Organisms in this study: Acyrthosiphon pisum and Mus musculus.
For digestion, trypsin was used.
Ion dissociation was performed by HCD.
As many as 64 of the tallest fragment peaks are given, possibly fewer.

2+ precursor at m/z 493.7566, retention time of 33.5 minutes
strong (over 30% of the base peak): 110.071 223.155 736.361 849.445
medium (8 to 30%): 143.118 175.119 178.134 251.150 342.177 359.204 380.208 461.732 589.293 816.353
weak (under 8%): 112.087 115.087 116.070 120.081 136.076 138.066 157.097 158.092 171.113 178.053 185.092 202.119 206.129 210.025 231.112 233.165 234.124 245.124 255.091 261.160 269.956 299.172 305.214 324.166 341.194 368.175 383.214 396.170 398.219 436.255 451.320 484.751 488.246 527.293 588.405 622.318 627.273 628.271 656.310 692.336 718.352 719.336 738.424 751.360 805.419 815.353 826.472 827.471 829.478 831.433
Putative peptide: HLFTEPSR
Assignment confidence: very high, 99%
Formula: C44H67N13O13
Calculated monoisotopic mass: 985.4981 Da
Precursor mass error: +0.5 ppm
Matched intensity: 78%
Protein match: Transmembrane protein 135 (Tmem135, Q9CYV5)
Organism: Mus musculus
Explained peaks: 175.119 y1, 359.204 y3, 488.246 y4, 589.293 y5, 736.361 y6, 849.445 y7, 251.150 b2, 398.219 b3, 158.092 y1-NH3, 245.124 y2-NH3, 341.194 y3-H2O, 342.177 y3-NH3, 718.352 y6-H2O, 719.336 y6-NH3, 831.433 y7-H2O, 380.208 b3-H2O, 223.155 a2, 484.751 precursor-H2O++, 157.097 internal PS-CO, 185.092 internal PS, 233.165 internal LF-CO, 261.160 internal LF, 110.071 H immonium, 112.087 R-NH3 immonium, 120.081 F immonium